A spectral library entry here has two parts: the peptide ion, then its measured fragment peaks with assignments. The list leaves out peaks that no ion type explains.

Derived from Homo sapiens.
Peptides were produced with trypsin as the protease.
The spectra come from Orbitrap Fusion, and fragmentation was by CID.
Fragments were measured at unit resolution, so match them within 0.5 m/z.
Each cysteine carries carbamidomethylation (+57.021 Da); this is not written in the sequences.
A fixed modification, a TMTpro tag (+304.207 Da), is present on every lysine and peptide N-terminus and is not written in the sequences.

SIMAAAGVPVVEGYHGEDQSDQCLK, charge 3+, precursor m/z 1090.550
392.27	10	b1
451.30	16	y1
636.41	16	b3
707.43	18	b4
724.49	10	y3
778.50	21	b5
811.13	18	y11++
835.58	13	y4-NH3
849.54	23	b6
852.59	33	y4
853.52	7	y4 iso1
894.11	16	b15++
906.62	41	b7
907.72	10	b7 iso1
920.86	15	y13++
985.69	12	y14++
1005.64	100	b8
1006.65	39	b8 iso1
1034.91	8	y15++
1035.82	9	b18-H2O++
1044.80	68	b18++
1054.71	14	y6
1108.80	11	b19++
1133.37	85	y17++
1165.70	11	y7-NH3
1182.71	33	y7
1201.82	8	b10
1209.92	56	b21++
1246.99	12	y20++
1282.49	22	y21++
1297.77	14	y8
1298.70	7	y8 iso1
1300.88	9	b11
1318.03	14	y22++
1353.98	10	b23++
1383.66	23	y23++
1410.58	18	b24++
1426.80	10	y9
1429.91	11	b12
1431.04	9	b12 iso1
1440.01	9	y24++
1483.80	46	y10
1484.75	19	y10 iso1
1620.92	11	y11
1649.83	8	b14
Conf.: 99%